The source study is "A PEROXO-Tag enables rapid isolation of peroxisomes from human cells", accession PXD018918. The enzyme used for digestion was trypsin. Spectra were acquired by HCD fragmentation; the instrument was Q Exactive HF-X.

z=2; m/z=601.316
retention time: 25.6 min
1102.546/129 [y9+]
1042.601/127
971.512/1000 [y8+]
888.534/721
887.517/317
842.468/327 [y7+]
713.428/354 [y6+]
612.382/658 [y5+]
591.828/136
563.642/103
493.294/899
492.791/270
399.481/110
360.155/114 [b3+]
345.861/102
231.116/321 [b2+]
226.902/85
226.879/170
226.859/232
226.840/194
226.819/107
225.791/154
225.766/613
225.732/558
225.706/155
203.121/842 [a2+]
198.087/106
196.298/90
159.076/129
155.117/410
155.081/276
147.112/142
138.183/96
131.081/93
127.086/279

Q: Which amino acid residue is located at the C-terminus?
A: Arginine [R].

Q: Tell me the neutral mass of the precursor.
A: 1200.617 Da, where the mass equals 2 times (m/z − 1.00728).

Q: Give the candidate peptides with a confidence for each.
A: VMEETPNILR
How sure: secure